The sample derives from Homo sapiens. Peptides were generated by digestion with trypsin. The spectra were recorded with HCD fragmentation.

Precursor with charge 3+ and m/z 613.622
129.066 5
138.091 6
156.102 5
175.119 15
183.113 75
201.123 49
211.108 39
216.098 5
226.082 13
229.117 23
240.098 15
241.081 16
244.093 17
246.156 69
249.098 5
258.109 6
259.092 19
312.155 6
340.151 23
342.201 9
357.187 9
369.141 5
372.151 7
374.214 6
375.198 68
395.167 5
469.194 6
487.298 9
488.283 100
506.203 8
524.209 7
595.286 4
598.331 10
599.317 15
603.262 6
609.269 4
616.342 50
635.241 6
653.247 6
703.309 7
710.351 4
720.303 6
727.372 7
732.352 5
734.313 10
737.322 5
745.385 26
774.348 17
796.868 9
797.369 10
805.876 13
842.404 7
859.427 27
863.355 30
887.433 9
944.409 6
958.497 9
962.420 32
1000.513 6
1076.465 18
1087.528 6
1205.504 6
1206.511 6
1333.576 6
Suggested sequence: EVEEQHEVNEQLQ[+0.9840]AR
Posterior probability: 98%
Mods: deamidation on Q13 | Elemental formula: C75H119N23O31 | Organism: Homo sapiens | Neutral mass: 1837.844 Da
Fragment matches: {"y1": 175.119, "a2": 201.123, "b2-H2O": 211.108, "internal NE-CO": 216.098, "internal NE-H2O": 226.082, "b2": 229.117, "internal EQ-H2O": 240.098, "internal EE-H2O": 241.081, "internal NE": 244.093, "y2": 246.156, "internal EQ": 258.109, "internal EE": 259.092, "b3-H2O": 340.151, "y3-H2O": 357.187, "internal NEQ": 372.151, "y3": 375.198, "internal EQH": 395.167, "b4-H2O": 469.194, "y4": 488.283, "internal EEQH": 524.209, "y5-NH3": 599.317, "b10-H2O²⁺": 603.262, "y5": 616.342, "y6-H2O": 727.372, "y12-H2O²⁺": 732.352, "b6-H2O": 734.313, "y6": 745.385, "y13-H2O²⁺": 796.868, "y13-H2O²⁺ iso1": 797.369, "y13²⁺": 805.876, "y7-NH3": 842.404, "y7": 859.427, "b7-H2O": 863.355, "y8": 958.497, "b8-H2O": 962.420, "b9-H2O": 1076.465, "y9": 1087.528, "b10-H2O": 1205.504, "b10-H2O iso1": 1206.511, "b11-H2O": 1333.576}